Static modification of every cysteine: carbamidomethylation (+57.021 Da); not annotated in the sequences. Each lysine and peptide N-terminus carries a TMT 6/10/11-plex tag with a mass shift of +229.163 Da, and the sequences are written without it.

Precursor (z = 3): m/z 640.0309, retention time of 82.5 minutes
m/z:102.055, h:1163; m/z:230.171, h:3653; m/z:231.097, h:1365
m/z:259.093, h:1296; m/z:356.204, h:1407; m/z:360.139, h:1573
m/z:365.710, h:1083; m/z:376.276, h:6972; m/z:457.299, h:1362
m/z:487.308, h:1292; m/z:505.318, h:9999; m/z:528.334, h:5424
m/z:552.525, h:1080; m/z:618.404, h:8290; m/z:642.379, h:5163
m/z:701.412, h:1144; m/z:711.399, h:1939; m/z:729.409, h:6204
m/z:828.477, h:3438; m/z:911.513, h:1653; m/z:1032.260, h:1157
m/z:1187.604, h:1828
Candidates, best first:
  NLANSVTEEILEK	99%
Calculated monoisotopic mass: 1917.0825 Da | Mass error: -6.0 ppm | Matched intensity: 93% | Bond coverage: 9 of 12 | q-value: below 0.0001 | Source protein: Heterogeneous nuclear ribonucleoprotein Q (syncrip, Q6NUZ3) | Residues: 344-356 | Taxon: Danio rerio | Observed mass: 1917.071 Da | Residues whose order the peaks leave open: N1-L2, T7-E9
Marked peaks: 102.055 is immonium E; 230.171 is intact tag; 231.097 is int TE; 259.093 is int EE; 360.139 is int TEE; 376.276 is y1; 457.299 is b2; 487.308 is y2-H2O; 505.318 is y2; 528.334 is b3; 618.404 is y3; 642.379 is b4; 701.412 is a5; 711.399 is b5-H2O; 729.409 is b5; 828.477 is b6; 911.513 is b7-H2O; 1187.604 is b9

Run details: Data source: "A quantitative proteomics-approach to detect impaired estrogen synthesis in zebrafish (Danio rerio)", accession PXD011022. The sample comes from Danio rerio. The sample: material: testis; time: 21 days exposure. The protein sample was treated with trypsin for digestion. Instrument used: Q Exactive.